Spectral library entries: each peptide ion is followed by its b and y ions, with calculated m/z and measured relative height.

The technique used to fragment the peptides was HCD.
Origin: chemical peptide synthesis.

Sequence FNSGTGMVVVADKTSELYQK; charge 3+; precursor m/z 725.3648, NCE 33
    147.113 44 <y1>
    262.119 100 <b2>
    275.171 29 <y2>
    349.151 18 <b3>
    438.235 36 <y3>
    551.319 29 <y4>
    591.804 9 <y10^2>
    641.338 24 <y11^2>
    680.361 13 <y5>
    690.872 22 <y12^2>
    740.406 38 <y13^2>
    767.393 29 <y6>
    805.927 13 <y14^2>
    834.437 51 <y15^2>
    868.441 49 <y7>
    884.961 16 <y16^2>
    913.472 25 <y17^2>
    956.988 56 <y18^2>
    996.536 44 <y8>
    1014.009 24 <y19^2>
    1014.491 20 <b19^2>
    1111.563 53 <y9>
    1182.600 89 <y10>
    1281.668 65 <y11>
    1380.737 55 <y12>
    1479.805 16 <y13>

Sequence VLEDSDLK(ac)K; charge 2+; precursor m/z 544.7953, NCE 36
    147.113 13 <y1>
    213.160 48 <b2>
    317.218 100 <y2>
    430.302 34 <y3>
    495.261 1 <y8^2>
    545.329 17 <y4>
    632.361 38 <y5>
    747.388 44 <y6>
    876.431 66 <y7>
    989.515 20 <y8>

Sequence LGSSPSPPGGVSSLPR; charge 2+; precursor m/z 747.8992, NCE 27
    171.113 3 <b2>
    258.145 3 <b3>
    272.172 8 <y2>
    345.177 8 <b4>
    385.256 1 <y3>
    435.246 2 <y9^2>
    442.230 2 <b5>
    472.288 2 <y4>
    483.772 100 <y10^2>
    527.288 4 <y11^2>
    529.262 12 <b6>
    559.320 5 <y5>
    575.814 48 <y12^2>
    619.330 12 <y13^2>
    626.314 2 <b7>
    658.388 1 <y6>
    662.846 4 <y14^2>
    691.357 3 <y15^2>
    715.410 3 <y7>
    772.431 3 <y8>
    869.484 19 <y9>
    936.479 2 <b11>
    966.537 71 <y10>
    1053.569 11 <y11>
    1150.621 43 <y12>
    1223.627 2 <b14>
    1237.654 2 <y13>

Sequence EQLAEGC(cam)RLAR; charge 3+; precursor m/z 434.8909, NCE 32
    175.119 13 <y1>
    246.156 4 <y2>
    258.108 5 <b2>
    258.174 1 <y4^2>
    338.190 2 <y5^2>
    359.240 5 <y3>
    366.700 45 <y6^2>
    431.222 41 <y7^2>
    466.740 100 <y8^2>
    523.282 83 <y9^2>
    587.311 3 <y10^2>

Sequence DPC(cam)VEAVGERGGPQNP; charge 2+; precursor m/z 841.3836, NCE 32
    116.071 16 <y1>
    213.087 25 <b2>
    230.114 13 <y2>
    358.172 3 <y3>
    373.118 100 <b3>
    455.225 6 <y4>
    472.186 28 <b4>
    601.229 30 <b5>
    662.801 2 <b13^2>
    672.266 45 <b6>
    725.369 13 <y7>
    726.830 7 <b14^2>
    735.344 3 <y14^2>
    771.334 16 <b7>
    783.870 8 <y15^2>
    854.411 9 <y8>
    911.433 85 <y9>
    1010.501 41 <y10>
    1081.538 43 <y11>
    1210.581 61 <y12>
    1227.542 8 <b12>
    1309.650 17 <y13>
    1452.654 5 <b14>
    1469.680 5 <y14>

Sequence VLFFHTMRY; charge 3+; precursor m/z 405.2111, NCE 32
    182.081 3 <y1>
    213.160 11 <b2>
    338.182 4 <y2>
    354.168 87 <y5^2>
    427.703 31 <y6^2>
    469.223 19 <y3>
    501.237 23 <y7^2>
    557.779 10 <y8^2>
    570.270 100 <y4>
    707.329 97 <y5>
    854.398 50 <y6>
    1001.466 10 <y7>

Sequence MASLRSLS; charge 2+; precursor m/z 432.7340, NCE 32
    106.050 4 <y1>
    203.085 14 <b2>
    219.134 5 <y2>
    290.117 3 <b3>
    462.267 7 <y4>
    559.302 2 <b5>
    575.351 12 <y5>
    646.334 4 <b6>
    662.383 100 <y6>
    733.420 86 <y7>
    759.418 2 <b7>

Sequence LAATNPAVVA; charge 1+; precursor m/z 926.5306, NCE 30
    185.128 17 <b2>
    256.166 25 <b3>
    288.192 11 <y3>
    357.213 18 <b4>
    456.282 100 <y5>
    471.256 41 <b5>
    570.325 40 <y6>
    639.346 43 <b7>
    738.414 51 <b8>
    837.483 19 <b9>

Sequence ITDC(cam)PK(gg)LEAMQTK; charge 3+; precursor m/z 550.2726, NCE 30
    147.113 11 <y1>
    215.139 26 <b2>
    248.160 13 <y2>
    330.166 4 <b3>
    376.219 8 <y3>
    410.715 2 <y7^2>
    490.197 10 <b4>
    507.260 16 <y4>
    531.784 4 <y8^2>
    578.297 39 <y5>
    580.311 100 <y9^2>
    637.299 7 <b10^2>
    660.326 44 <y10^2>
    701.329 3 <b11^2>
    707.339 52 <y6>
    717.839 12 <y11^2>
    768.363 30 <y12^2>
    820.423 39 <y7>
    829.387 8 <b6>
    1062.561 4 <y8>
    1159.614 26 <y9>

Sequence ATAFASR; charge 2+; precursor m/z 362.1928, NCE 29
    173.092 21 <b2>
    175.119 19 <y1>
    240.632 4 <y4^2>
    262.151 7 <y2>
    333.188 40 <y3>
    480.257 64 <y4>
    551.294 100 <y5>
    652.341 9 <y6>

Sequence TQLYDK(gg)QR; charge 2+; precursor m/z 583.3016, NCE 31
    175.119 6 <y1>
    230.114 71 <b2>
    303.178 6 <y2>
    343.198 12 <b3>
    412.206 3 <y5^2>
    468.749 3 <y6^2>
    545.315 18 <y3>
    660.342 30 <y4>
    823.406 74 <y5>
    936.490 100 <y6>
    1064.548 1 <y7>